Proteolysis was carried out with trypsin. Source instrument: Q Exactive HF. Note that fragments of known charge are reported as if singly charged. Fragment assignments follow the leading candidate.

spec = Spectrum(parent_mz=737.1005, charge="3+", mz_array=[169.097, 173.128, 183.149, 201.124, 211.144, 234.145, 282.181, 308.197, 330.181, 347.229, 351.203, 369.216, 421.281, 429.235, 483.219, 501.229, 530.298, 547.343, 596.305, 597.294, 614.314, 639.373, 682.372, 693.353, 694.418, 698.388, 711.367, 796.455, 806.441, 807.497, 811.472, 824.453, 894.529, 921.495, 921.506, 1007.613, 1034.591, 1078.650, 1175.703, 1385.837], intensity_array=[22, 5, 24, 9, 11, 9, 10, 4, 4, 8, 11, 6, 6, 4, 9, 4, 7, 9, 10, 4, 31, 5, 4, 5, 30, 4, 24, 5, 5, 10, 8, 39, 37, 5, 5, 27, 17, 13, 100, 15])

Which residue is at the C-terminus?
Lysine, K.

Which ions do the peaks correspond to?
234.145 (y_2 +SK), 347.229 (y_3 +I), 547.343 (y_5 +SI), 694.418 (y_6 +F), 807.497 (y_7 +I), 894.529 (y_8 +S), 1007.613 (y_9 +L), 1078.650 (y_10 +A), 1175.703 (y_11 +P), 1385.837 (y_13 +PI), 201.124 (b_2 +LS), 429.235 (b_4 +LD), 614.314 (b_6 +GQ), 711.367 (b_7 +P), 824.453 (b_8 +L), 921.506 (b_9 +P), 1034.591 (b_10 +I), 596.305 (b_6-H2O), 693.353 (b_7-H2O), 806.441 (b_8-H2O), 173.128 (a_2), 796.455 (a_8), 169.097 (internal PA), 183.149 (internal PL-CO), 211.144 (internal PL), 282.181 (internal IPA), 308.197 (internal PLP), 369.216 (internal PALS), 421.281 (internal PLPI)

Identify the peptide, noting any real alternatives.
LSLDGQPLPIPALSIFSIISK 99%

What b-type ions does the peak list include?
b2, b4, b6, b7, b8, b9 and b10.

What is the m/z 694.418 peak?
Identity of m/z 694.418: y_6 - the last 6 residues (FSIISK), charge 1+.

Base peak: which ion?
The ion at m/z 1175.703 is y_11, corresponding to the last 11 residues (PALSIFSIISK), charge 1+.

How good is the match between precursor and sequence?
Calculated m/z 737.0996 implies an error of +1.2 ppm.